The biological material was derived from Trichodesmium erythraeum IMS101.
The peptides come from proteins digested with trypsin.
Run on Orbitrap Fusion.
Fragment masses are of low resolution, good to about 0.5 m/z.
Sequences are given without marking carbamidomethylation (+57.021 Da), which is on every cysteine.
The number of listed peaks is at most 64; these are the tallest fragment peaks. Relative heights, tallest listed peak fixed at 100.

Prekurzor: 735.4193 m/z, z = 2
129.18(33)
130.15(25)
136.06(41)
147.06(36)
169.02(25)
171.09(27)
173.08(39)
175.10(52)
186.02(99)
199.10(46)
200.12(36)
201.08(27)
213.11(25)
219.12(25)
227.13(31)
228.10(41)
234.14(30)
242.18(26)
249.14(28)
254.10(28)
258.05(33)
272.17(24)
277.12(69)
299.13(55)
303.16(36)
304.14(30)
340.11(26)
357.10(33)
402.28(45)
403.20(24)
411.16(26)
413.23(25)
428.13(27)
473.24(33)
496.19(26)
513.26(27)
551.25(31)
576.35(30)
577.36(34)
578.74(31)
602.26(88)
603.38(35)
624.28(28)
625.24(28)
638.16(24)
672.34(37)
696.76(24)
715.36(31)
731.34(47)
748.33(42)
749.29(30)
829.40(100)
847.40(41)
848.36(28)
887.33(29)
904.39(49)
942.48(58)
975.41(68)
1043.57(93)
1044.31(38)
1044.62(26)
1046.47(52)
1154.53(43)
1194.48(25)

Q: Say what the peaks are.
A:
- 147.06: y1 +K
- 303.16: y3 +GV
- 402.28: y4 +V
- 473.24: y5 +A
- 602.26: y6 +E
- 715.36: y7 +L
- 829.40: y8 +N
- 942.48: y9 +L
- 1043.57: y10 +T
- 186.02: b2 +AN
- 299.13: b3 +L
- 228.10: y2-H2O
- 513.26: y10-H2O^2+
- 169.02: b2-NH3
- 624.28: b6-NH3
- 603.38: y6 iso1

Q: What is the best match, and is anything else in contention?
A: ANLQTLNLEAVGVK [0.99]

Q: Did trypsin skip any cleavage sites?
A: None were missed.